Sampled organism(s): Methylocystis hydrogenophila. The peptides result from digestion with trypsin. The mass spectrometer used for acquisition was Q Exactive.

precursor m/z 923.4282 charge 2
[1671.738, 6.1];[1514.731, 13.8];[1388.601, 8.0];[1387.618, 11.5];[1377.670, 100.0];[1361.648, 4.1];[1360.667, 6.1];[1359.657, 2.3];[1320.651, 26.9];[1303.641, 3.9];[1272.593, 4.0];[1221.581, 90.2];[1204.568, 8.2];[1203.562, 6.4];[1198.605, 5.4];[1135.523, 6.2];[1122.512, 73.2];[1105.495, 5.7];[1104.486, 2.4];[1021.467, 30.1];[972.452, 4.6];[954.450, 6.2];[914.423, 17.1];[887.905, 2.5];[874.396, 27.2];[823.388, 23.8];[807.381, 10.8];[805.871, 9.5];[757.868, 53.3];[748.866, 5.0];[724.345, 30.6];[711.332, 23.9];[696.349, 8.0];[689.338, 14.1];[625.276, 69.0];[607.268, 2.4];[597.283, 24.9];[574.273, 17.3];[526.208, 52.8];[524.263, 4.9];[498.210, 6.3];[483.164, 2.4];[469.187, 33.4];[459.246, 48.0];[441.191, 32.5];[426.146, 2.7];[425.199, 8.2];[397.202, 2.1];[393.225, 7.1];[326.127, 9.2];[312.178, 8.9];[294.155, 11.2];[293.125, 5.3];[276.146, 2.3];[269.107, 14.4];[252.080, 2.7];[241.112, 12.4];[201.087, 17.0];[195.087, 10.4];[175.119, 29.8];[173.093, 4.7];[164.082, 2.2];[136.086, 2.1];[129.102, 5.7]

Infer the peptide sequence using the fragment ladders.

Precursor m/z 923.4282, charge 2+, neutral mass 1844.842 Da.

Take water plus a proton (19.018) as the start and read the y series from the C-terminus:
y1 175.119: +156.101 = R
y2 312.178: +137.059 = H
y3 459.246: +147.068 = F
y4 574.273: +115.027 = D
y5 711.332: +137.059 = H
y6 874.396: +163.064 = Y
y7 1021.467: +147.071 = F
y8 1122.512: +101.045 = T
y9 1221.581: +99.069 = V
y10 1320.651: +99.070 = V
y11 1377.670: +57.019 = G
y12 1514.731: +137.061 = H
MH+ minus the last y ion: 331.12 = an unread stretch

The b ladder begins at 1.007 (a proton) and is read from the N-terminus:
b2 201.087: +200.080 = possibly A + E (order not shown)
b4 469.187: +268.100 = possibly H + M (order not shown)
b5 526.208: +57.021 = G
b6 625.276: +99.068 = V
b7 724.345: +99.069 = V
b9 972.452: +248.107 = possibly F + T (order not shown)
b10 1135.523: +163.071 = Y
b11 1272.593: +137.070 = H
b12 1387.618: +115.025 = D
b14 1671.738: +284.120 = possibly F + H (order not shown)
From the last b ion to the whole peptide (MH+ - H2O): 156.10 = R

From b 201.087, y 1514.731 and the neutral mass: 131.04 = M

Together the steps give {200.080}MHGVVTFYHDFHR, with each open stretch written as its mass.

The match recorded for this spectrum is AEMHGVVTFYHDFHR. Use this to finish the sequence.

200.080 = AE (calculated 200.080)
Calculated mass 1844.842 Da; observed 1844.842 Da.

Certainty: secure
Peak annotations:
ion	m/z
a2	173.093
y1	175.119
internal HG	195.087
b2	201.087
internal MH-CO	241.112
internal MH	269.107
internal HGV	294.155
y2	312.178
internal MHG	326.127
internal HGVV	393.225
internal MHGV	425.199
a4	441.191
y3	459.246
b4	469.187
a5	498.210
b5	526.208
y4	574.273
a6	597.283
b6-H2O	607.268
b6	625.276
y11^2	689.338
a7	696.349
y5	711.332
b7	724.345
y12-H2O^2	748.866
y12^2	757.868
b8-H2O	807.381
y13^2	823.388
y6	874.396
y14^2	887.905
prec-H2O^2	914.423
b9-H2O	954.450
b9	972.452
y7	1021.467
y8	1122.512
b10	1135.523
y9-H2O	1203.562
y9-H2O+i	1204.568
y9	1221.581
b11	1272.593
y10	1320.651
y11-H2O	1359.657
y11	1377.670
b12	1387.618
y12	1514.731
b14	1671.738